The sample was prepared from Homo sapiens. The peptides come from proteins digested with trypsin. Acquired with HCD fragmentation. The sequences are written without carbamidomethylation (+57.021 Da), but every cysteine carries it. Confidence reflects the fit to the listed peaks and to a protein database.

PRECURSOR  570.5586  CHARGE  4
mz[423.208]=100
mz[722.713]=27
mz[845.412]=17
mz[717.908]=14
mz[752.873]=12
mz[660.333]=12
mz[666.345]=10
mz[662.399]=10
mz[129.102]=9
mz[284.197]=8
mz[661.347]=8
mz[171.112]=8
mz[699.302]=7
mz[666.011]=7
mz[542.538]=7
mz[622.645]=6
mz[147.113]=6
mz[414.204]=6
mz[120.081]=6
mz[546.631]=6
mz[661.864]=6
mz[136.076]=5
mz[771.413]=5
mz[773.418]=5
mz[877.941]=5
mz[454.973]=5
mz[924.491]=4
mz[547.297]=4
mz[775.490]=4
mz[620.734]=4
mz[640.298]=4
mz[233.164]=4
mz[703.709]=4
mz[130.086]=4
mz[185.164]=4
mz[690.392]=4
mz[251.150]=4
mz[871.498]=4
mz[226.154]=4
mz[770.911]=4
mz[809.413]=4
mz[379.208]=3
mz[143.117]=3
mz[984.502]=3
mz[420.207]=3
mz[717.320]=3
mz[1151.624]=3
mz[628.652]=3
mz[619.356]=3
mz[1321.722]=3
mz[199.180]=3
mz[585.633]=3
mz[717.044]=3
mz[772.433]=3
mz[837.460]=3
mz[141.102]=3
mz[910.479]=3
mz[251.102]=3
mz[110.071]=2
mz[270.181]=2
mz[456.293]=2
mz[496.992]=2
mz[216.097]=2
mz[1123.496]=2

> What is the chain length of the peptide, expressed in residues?
21 residues in total.

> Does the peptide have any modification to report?
No, none to report.

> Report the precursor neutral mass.
The expression (m/z − 1.00728) × 4 evaluates to 2278.205 Da.

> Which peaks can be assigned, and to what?
147.113 -> y1, 420.207 -> y4, 845.412 -> y8, 423.208 -> y8 2+, 1123.496 -> y10, 640.298 -> y12 2+, 752.873 -> y14 2+, 809.413 -> y15 2+, 877.941 -> y16 2+, 585.633 -> y16 3+, 666.011 -> y18 3+, 703.709 -> y19 3+, 722.713 -> y20 3+, 171.112 -> b2, 284.197 -> b3, 662.399 -> b6, 775.490 -> b7, 717.908 -> b13 2+, 129.102 -> y1-H2O, 130.086 -> y1-NH3, 414.204 -> y8-H2O 2+, 143.117 -> a2, 226.154 -> internal PK, 251.150 -> internal HL, 379.208 -> internal IQH, 660.333 -> internal PKGVYD, 110.071 -> Imm-H, 136.076 -> Imm-Y, 666.345 -> y18 3+ M+1

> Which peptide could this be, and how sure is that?
IGLIQHLPKGVYDPGRDGSEK (confidence 0.99)

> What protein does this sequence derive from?
RING finger protein 11 (RNF11, Q9Y3C5), residues 74 to 94.

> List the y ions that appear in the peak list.
y1, y4, y8, y10, y12, y14, y15, y16, y18, y19 and y20.

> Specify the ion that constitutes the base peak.
The annotation at m/z 423.208 is y8 2+, which stands for the last 8 residues (PGRDGSEK), charge 2+.

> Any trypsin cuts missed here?
2; cleavage was missed after K9 and R16.